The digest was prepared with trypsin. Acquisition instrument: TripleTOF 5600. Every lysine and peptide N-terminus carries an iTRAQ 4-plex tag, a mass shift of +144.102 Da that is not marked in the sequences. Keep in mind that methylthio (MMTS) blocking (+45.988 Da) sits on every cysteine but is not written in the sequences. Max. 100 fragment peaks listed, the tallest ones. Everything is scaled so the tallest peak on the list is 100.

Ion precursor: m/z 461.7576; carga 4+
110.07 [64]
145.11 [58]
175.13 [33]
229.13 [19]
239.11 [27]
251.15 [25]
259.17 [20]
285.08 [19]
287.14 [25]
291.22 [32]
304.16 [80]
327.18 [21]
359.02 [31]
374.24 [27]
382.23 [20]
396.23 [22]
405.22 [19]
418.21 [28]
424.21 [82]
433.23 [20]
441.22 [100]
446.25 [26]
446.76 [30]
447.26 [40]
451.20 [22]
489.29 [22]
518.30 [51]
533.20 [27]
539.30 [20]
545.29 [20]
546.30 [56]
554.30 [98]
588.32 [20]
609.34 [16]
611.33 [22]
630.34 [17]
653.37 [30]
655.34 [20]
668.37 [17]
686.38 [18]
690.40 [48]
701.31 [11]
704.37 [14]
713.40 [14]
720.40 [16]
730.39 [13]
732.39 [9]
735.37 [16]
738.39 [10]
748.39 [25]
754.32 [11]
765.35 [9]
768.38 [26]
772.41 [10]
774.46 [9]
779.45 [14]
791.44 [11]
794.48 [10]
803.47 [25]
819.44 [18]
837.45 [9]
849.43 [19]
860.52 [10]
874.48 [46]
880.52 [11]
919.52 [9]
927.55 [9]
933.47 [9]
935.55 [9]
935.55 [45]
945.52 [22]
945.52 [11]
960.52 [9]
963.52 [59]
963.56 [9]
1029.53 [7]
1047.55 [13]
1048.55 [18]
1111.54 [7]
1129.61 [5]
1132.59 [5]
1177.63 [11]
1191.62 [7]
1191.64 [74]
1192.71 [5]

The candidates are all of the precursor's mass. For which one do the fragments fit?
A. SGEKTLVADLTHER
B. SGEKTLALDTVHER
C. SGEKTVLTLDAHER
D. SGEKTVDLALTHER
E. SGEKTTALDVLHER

Option: E; peptide: SGEKTTALDVLHER. How many b and y ions match? 7 for A, 6 for B, 6 for C, 7 for D and 11 for E.

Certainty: near certain, 99%
Ions assigned: 110.07 -> Imm-H | 287.14 -> y2-NH3 | 304.16 -> y2 | 396.23 -> b5++ | 418.21 -> b3 | 441.22 -> y3 | 446.76 -> b6++ | 554.30 -> y4 | 653.37 -> y5 | 690.40 -> b4 | 791.44 -> b5 | 874.48 -> b6-H2O | 945.52 -> b7-H2O | 963.52 -> b7 | 1191.64 -> b9